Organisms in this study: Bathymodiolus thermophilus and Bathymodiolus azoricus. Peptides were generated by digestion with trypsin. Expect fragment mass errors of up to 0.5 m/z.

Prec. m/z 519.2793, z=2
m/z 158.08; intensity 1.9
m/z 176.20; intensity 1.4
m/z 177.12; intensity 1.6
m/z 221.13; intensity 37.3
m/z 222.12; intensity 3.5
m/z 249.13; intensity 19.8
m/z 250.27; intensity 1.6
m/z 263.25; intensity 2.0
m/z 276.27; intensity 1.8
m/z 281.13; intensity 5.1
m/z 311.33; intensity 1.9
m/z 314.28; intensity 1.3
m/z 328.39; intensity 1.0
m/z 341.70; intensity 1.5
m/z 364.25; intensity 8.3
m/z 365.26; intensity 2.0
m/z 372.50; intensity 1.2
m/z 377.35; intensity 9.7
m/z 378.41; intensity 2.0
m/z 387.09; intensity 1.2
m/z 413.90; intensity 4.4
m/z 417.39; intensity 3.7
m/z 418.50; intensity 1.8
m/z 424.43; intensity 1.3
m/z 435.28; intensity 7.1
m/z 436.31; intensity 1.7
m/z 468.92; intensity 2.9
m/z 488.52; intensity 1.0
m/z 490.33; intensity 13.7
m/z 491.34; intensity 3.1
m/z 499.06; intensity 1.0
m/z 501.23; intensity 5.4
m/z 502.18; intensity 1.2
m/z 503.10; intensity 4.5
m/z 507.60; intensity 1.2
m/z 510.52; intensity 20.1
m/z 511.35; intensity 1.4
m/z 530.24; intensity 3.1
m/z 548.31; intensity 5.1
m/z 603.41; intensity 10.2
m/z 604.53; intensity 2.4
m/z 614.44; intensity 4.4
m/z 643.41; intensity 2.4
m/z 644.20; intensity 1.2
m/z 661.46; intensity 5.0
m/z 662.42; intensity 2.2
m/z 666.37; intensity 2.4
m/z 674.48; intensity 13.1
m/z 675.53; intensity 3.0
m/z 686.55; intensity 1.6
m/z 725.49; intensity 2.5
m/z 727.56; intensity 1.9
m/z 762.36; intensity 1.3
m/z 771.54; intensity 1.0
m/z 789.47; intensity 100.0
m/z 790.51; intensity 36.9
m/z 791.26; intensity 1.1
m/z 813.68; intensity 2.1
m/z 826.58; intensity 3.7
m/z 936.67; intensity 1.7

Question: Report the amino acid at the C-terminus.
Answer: Lysine, symbol K.

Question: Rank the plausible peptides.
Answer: TFDAILTEK
How sure: 99%
Competing matches: none found

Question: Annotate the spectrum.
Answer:
a2 221.13
b2 249.13
b3 364.25
b3 13C 365.26
y3 377.35
y3 13C 378.41
b4 435.28
b4 13C 436.31
y8++ 468.92
y4 490.33
y4 13C 491.34
precursor-H2O++ 510.52
b5-H2O 530.24
b5 548.31
y5 603.41
y5 13C 604.53
b6-H2O 643.41
b6 661.46
b6 13C 662.42
y6 674.48
y6 13C 675.53
y7 789.47
y7 13C 790.51

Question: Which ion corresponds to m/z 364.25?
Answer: Peak m/z 364.25 -> b3: the first 3 residues (TFD), charge 1+.

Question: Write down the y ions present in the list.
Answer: y3, y4, y5, y6, y7 and y8.

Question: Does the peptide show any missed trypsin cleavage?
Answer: There are none.

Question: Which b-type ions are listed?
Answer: b2, b3, b4, b5 and b6.